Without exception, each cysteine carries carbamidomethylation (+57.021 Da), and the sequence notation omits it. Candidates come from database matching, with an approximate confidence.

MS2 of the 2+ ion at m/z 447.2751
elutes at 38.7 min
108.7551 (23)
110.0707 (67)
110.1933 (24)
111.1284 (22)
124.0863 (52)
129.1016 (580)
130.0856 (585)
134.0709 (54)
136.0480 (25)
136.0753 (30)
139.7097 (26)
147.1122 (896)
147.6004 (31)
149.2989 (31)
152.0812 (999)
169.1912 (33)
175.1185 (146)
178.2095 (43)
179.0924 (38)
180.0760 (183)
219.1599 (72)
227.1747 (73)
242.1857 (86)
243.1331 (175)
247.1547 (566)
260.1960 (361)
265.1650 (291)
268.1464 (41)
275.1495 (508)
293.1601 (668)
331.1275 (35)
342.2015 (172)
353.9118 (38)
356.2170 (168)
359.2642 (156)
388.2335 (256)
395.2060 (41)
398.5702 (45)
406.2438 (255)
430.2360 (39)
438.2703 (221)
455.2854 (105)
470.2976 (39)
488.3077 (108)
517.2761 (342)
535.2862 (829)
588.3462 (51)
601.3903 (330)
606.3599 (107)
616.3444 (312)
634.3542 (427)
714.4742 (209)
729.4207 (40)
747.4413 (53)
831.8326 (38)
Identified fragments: 147.11 [y1 +K] | 260.20 [y2 +L] | 359.26 [y3 +V] | 488.31 [y4 +E] | 601.39 [y5 +I] | 714.47 [y6 +L] | 180.08 [b1 +(+42.01)-H] | 293.16 [b2 +L] | 406.24 [b3 +I] | 535.29 [b4 +E] | 268.15 [b4++] | 634.35 [b5 +V] | 747.44 [b6 +L] | 129.10 [y1-H2O] | 130.09 [y1-NH3] | 242.19 [y2-H2O] | 470.30 [y4-H2O] | 275.15 [b2-H2O] | 388.23 [b3-H2O] | 517.28 [b4-H2O] | 616.34 [b5-H2O] | 729.42 [b6-H2O] | 152.08 [a1] | 265.17 [a2] | 606.36 [a5] | 438.27 [precursor-H2O++] | 227.17 [int LI] | 243.13 [int IE] | 342.20 [int IEV] | 356.22 [int LIE] | 455.29 [int LIEV] | 110.07 [Imm-H]
Candidate peptides:
- (+42.01)-HLIEVLK | 90%
Modifications: acetylation on the N-terminus
Elemental formula: C42H72N10O11
Calculated monoisotopic mass: 892.5382 Da
Error: -2.9 ppm
Explained intensity: 87%
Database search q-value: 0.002
Protein: Periplasmic chaperone PpiD (Fjoh_1415, A5FK18)
Residues: 104-110
Protein's organism: Flavobacterium johnsoniae
Precursor neutral mass: 892.536 Da

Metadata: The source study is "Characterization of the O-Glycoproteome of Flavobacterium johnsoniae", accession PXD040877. The biological material was derived from Flavobacterium johnsoniae UW101. The sample: strain: UW101; extract: SDS-PAGE gel bands, trypsin digest. Proteins were proteolysed with trypsin. Data acquired on Orbitrap Fusion Lumos.